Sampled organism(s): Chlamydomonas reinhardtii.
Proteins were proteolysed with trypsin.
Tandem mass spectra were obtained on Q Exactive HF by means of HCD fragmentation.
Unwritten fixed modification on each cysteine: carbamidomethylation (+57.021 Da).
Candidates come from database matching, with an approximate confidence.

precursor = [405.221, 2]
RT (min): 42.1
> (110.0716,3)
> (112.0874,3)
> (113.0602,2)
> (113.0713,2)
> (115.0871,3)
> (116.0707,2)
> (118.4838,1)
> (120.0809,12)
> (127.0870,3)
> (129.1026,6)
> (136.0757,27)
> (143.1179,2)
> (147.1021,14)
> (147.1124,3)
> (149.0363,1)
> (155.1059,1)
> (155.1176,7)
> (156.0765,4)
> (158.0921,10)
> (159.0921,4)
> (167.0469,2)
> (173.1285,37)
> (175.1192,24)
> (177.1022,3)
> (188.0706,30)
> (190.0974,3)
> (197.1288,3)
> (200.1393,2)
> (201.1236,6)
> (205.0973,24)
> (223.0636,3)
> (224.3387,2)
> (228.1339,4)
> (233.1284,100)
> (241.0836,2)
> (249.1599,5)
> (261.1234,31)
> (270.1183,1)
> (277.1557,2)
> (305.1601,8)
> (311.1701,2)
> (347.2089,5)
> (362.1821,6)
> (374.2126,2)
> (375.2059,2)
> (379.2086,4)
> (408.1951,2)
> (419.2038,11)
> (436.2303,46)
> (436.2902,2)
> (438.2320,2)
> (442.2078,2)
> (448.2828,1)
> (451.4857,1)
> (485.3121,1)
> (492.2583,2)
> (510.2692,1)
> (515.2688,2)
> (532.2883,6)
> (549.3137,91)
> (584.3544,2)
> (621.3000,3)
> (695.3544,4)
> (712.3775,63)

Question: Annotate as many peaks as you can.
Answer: {"y1": 175.1192, "y3": 379.2086, "y4": 436.2303, "y5": 549.3137, "y6": 712.3775, "b2": 261.1234, "y1-NH3": 158.0921, "y2-NH3": 305.1601, "y3-NH3": 362.1821, "y4-NH3": 419.2038, "y5-NH3": 532.2883, "y6-NH3": 695.3544, "a2": 233.1284, "internal-GF-CO": 177.1022, "internal-GF": 205.0973, "internal-LGG": 228.1339, "internal-YL-CO": 249.1599, "internal-YL": 277.1557, "R-NH3 immonium": 112.0874, "F immonium": 120.0809, "Y immonium": 136.0757}

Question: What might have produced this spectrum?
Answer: PYLGGFR
Posterior probability: 0.99

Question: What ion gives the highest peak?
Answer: The signal at m/z 233.1284 is annotated a2: the first 2 residues (PY), charge 1+, minus CO.

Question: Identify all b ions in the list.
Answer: b2.

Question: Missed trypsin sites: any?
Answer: No missed cleavages.

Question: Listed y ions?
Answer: y1, y3, y4, y5 and y6.